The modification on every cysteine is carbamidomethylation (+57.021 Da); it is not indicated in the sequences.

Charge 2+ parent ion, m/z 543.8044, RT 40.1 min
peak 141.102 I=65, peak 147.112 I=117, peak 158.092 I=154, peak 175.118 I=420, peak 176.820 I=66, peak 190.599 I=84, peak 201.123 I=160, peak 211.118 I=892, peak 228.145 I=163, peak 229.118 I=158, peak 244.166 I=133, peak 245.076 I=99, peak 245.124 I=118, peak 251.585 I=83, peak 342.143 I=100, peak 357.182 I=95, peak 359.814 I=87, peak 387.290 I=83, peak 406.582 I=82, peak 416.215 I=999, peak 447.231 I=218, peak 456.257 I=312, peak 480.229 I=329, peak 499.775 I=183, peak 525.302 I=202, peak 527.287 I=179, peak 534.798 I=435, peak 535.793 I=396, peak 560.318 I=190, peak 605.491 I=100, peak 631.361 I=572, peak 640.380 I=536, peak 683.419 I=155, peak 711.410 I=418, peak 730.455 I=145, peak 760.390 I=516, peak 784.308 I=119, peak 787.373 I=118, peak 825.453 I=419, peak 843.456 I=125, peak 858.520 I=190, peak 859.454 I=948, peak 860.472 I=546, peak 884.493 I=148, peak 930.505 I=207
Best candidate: ARVEALANSR - 0.99
Precursor mass error: +0.1 ppm
Matched intensity: 60%
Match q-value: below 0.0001
Stretches of unproven order: A1-R2
Fragment matches: y8 (859.454); b2-17 (211.118); y6 (631.361); b6 (640.380); y7 (760.390); precursor-18(2+) (534.798); y1 (175.118); b8 (825.453); b7 (711.410); b4 (456.257); y4 (447.231); y5 (560.318); y9-17(2+) (499.775); b5 (527.287); b2 (228.145); internal-VE-28 (201.123); internal-VE (229.118); a7 (683.419); y1-17 (158.092); y2-17 (245.124)

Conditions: Sample conditions: organism: Bdellovibrio bacteriovorus; material: cells; extract: whole cell extract; method: Q Exactive, HCD, 120 min gradient. The protein sample was treated with trypsin for digestion. The spectra were recorded with HCD fragmentation.